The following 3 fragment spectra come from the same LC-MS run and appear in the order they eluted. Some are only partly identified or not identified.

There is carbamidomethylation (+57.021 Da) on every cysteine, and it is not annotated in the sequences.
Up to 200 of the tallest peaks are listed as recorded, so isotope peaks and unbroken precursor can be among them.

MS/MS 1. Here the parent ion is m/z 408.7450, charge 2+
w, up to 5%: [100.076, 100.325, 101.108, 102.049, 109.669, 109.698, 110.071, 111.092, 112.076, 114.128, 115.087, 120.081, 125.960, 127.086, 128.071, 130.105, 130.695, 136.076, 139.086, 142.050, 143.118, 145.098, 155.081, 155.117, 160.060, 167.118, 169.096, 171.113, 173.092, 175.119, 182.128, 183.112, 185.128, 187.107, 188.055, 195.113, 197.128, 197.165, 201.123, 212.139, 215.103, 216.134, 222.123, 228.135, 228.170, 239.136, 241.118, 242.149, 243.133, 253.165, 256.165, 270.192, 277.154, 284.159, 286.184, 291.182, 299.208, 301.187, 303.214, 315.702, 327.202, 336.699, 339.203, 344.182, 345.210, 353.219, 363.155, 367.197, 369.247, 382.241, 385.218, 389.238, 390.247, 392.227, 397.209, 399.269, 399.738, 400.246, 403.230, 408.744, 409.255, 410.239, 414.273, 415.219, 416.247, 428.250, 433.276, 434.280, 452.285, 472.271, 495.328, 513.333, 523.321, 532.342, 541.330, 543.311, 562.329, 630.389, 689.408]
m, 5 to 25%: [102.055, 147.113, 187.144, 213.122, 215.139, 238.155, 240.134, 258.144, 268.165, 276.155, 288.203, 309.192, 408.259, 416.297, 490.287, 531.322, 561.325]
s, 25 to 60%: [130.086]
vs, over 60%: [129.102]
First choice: (fo)-VKATLEK
Match confidence: high
Other contenders: none found
Mods: formylation on the N-terminus
Formula: C36H65N9O12
Cleavages seen: 6 of 6
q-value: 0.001
Observed mass: 815.475 Da
Residues the ladder does not order: none
Explained peaks:
| m/z | ion |
|---|---|
| 100.08 | a1 |
| 101.11 | imm K |
| 102.06 | imm E |
| 128.07 | b1 |
| 129.10 | y1-H2O |
| 130.09 | y1-NH3 |
| 130.11 | y1-H2O M+1 |
| 147.11 | y1 |
| 228.17 | a2 |
| 238.16 | b2-H2O |
| 239.14 | b2-NH3 |
| 256.17 | b2 |
| 258.14 | y2-H2O |
| 276.16 | y2 |
| 299.21 | a3 |
| 301.19 | KAT internal |
| 309.19 | b3-H2O |
| 327.20 | b3 |
| 336.70 | y6-NH3^2 |
| 344.18 | TLE internal |
| 345.21 | y6^2 |
| 389.24 | y3 |
| 399.74 | precursor-H2O^2 |
| 408.74 | precursor^2 |
| 414.27 | KATL internal |
| 415.22 | ATLE internal |
| 428.25 | b4 |
| 472.27 | y4-H2O |
| 490.29 | y4 |
| 523.32 | b5-H2O |
| 541.33 | b5 |
| 543.31 | y5-H2O |
| 561.33 | y5 |
| 562.33 | y5 M+1 |
| 689.41 | y6 |

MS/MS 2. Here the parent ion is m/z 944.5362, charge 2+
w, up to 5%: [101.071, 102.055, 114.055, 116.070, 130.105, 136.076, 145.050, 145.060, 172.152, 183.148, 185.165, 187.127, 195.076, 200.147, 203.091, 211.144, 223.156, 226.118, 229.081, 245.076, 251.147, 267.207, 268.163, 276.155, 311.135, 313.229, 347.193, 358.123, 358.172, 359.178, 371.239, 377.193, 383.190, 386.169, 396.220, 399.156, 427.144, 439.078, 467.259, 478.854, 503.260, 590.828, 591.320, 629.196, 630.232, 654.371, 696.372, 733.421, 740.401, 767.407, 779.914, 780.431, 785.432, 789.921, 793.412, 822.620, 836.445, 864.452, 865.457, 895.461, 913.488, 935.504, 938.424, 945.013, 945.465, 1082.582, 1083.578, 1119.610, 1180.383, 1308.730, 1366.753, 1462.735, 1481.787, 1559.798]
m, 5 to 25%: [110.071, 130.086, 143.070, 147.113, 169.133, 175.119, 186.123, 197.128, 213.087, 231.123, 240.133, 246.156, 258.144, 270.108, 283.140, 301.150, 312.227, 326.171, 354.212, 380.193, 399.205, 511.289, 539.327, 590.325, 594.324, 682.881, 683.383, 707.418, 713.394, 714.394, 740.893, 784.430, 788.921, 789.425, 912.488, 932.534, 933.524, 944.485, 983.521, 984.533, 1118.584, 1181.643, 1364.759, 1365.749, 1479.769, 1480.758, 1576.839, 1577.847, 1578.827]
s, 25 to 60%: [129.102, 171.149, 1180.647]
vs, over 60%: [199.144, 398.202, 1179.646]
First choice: VVLPN(deam)GKPVAQAPLQEAR
Match confidence: high
Other contenders: none found
Mods: deamidation on N5
Formula: C84H142N24O25
Cleavages seen: 14 of 17
Observed mass: 1887.058 Da
Residues the ladder does not order: P13-L14, Q15-E16
Explained peaks:
| m/z | ion |
|---|---|
| 101.07 | imm Q |
| 102.06 | imm E |
| 169.13 | PV-CO internal |
| 171.15 | a2 |
| 172.15 | a2 M+1 |
| 175.12 | y1 |
| 183.15 | LP-CO internal |
| 186.12 | GK internal |
| 187.13 | GK internal M+1 |
| 197.13 | PV internal |
| 199.14 | b2 |
| 200.15 | b2 M+1 |
| 211.14 | LP internal |
| 213.09 | PN(deam) internal |
| 246.16 | y2 |
| 268.16 | PVA internal |
| 270.11 | PN(deam)G internal |
| 301.15 | N(deam)GK internal |
| 312.23 | b3 |
| 313.23 | b3 M+1 |
| 326.17 | LPN(deam) internal |
| 358.17 | y3-NH3 |
| 383.19 | LPN(deam)G internal |
| 396.22 | PVAQ internal |
| 398.20 | PN(deam)GK internal |
| 399.21 | PN(deam)GK internal M+1 |
| 467.26 | PVAQA internal |
| 503.26 | y4 |
| 590.33 | y11^2 |
| 590.83 | y11^2 M+1 |
| 594.32 | PN(deam)GKPV internal |
| 654.37 | y12^2 |
| 682.88 | y13^2 |
| 683.38 | y13^2 M+1 |
| 696.37 | y6-NH3 |
| 713.39 | y6 |
| 714.39 | y6 M+1 |
| 740.40 | y14^2 |
| 767.41 | y7-NH3 |
| 779.91 | y15-H2O^2 |
| 784.43 | y7 |
| 785.43 | y7 M+1 |
| 788.92 | y15^2 |
| 789.43 | y15^2 M+1 |
| 789.92 | y15^2 M+2 |
| 895.46 | y8-NH3 |
| 912.49 | y8 |
| 913.49 | y8 M+1 |
| 983.52 | y9 |
| 984.53 | y9 M+1 |
| 1082.58 | y10 |
| 1083.58 | y10 M+1 |
| 1179.65 | y11 |
| 1180.65 | y11 M+1 |
| 1181.64 | y11 M+2 |
| 1364.76 | y13 |
| 1479.77 | y14 |
| 1559.80 | y15-NH3 |
| 1576.84 | y15 |
| 1577.85 | y15 M+1 |

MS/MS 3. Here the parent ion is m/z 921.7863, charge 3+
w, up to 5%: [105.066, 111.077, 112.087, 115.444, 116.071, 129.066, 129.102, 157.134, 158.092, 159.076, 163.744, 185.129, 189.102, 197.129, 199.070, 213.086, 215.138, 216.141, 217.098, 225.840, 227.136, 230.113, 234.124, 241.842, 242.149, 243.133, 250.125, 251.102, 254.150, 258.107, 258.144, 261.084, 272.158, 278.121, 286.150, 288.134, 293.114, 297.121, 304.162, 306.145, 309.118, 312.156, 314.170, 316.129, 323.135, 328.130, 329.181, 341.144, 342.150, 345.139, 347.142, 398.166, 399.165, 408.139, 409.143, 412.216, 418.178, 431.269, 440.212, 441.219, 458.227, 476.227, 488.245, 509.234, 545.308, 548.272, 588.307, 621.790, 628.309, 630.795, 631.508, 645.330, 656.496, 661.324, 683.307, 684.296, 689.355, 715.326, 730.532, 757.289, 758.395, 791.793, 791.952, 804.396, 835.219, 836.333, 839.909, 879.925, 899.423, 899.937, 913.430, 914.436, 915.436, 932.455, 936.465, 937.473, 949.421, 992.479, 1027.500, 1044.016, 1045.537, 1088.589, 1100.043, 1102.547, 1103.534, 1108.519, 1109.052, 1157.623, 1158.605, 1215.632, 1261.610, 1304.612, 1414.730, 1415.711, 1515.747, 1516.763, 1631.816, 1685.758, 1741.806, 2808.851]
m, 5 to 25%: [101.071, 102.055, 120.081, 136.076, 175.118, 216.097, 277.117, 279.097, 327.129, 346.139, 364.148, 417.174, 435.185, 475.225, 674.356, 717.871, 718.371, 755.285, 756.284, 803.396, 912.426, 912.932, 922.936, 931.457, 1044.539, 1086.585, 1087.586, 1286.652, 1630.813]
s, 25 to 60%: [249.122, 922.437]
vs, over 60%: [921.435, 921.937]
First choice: unidentified
Observed mass: 2762.337 Da

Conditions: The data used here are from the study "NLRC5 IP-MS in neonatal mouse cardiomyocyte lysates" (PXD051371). Organism(s): Mus musculus. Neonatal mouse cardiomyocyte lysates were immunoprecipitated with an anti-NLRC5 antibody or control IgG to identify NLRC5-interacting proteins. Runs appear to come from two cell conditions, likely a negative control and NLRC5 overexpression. Protease for the digest: trypsin. Recorded with HCD fragmentation (instrument: Q Exactive HF).